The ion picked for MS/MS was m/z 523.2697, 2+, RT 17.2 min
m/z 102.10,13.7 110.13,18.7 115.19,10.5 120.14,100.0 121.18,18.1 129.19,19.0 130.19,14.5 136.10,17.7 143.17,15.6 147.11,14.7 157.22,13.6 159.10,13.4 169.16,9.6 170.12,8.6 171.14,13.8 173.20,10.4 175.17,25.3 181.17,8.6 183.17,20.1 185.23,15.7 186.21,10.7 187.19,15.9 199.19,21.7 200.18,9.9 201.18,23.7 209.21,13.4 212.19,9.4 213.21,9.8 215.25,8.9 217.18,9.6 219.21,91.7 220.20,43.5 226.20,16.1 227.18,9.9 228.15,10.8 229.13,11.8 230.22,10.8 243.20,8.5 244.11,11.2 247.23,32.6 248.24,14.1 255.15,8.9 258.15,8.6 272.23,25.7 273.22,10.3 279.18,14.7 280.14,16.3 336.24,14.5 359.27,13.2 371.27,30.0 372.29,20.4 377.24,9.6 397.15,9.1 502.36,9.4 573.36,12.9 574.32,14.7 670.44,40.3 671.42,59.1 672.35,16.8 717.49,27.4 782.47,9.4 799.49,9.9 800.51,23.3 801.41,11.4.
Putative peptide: FVEPSDVPR
Estimated confidence: 0.99
Other possibilities: none found
Modifications: none
Share of listed intensity explained: 24%
Bonds covered: 6 of 8
Source protein: Cytochrome c oxidase assembly protein COX15 homolog isoform X1 (410617, A0A7M7R883)
Order not fixed by the main ion series: F1-V2, S5-D6
Interpreted peaks: y1 (175.17) | a2 (219.21) | b2-18 (229.13) | b2 (247.23) | y2-17 (255.15) | y2 (272.23) | y3 (371.27) | y5 (573.36) | y6 (670.44) | y7 (799.49)

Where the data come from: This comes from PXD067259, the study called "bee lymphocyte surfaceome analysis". The sample derives from Apis mellifera. Conditions of this sample: material: hemocytes; extract: cell-surface tryptic shaving peptides. Digestion: trypsin. Fragment spectra were generated by HCD and measured on Orbitrap Exploris 240. Fragments were measured at unit resolution, so match them within 0.5 m/z.